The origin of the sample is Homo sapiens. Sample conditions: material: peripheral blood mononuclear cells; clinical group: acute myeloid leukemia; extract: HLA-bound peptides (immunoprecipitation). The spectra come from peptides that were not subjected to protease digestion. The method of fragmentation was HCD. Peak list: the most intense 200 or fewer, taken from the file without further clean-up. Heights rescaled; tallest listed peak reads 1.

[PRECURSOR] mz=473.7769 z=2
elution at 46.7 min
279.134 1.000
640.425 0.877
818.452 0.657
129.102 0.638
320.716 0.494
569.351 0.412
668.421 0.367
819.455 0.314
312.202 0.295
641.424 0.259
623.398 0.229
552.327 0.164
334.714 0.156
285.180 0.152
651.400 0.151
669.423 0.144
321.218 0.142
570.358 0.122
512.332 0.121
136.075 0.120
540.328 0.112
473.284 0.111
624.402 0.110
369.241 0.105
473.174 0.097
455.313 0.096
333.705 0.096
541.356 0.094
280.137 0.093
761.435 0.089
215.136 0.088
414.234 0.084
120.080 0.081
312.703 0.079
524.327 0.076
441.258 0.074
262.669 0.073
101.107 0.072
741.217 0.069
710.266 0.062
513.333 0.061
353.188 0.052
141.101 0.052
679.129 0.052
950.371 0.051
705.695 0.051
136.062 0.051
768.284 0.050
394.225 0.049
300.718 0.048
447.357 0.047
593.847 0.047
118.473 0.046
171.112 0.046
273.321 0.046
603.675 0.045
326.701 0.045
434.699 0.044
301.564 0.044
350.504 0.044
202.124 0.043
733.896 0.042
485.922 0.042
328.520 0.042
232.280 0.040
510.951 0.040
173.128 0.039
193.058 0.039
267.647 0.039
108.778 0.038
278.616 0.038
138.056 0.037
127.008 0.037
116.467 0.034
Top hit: KGIRNVPY 99%
Modifications: none
Cleavages seen: 5 of 7
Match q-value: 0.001
Organism: Homo sapiens
Measured neutral mass: 945.539 Da
Stretches of unproven order: I3-R4, P7-Y8
Fragment matches:
279.13	y2
640.43	a6
818.45	y7
569.35	b5
668.42	b6
819.46	y7 iso1
641.42	a6 iso1
552.33	b5-NH3
334.71	b6²⁺
285.18	b5²⁺
651.40	b6-NH3
669.42	b6 iso1
570.36	b5 iso1
136.08	imm Y
455.31	b4
541.36	a5
280.14	y2 iso1
761.44	y6
441.26	internal GIRN
101.11	a1
171.11	internal GI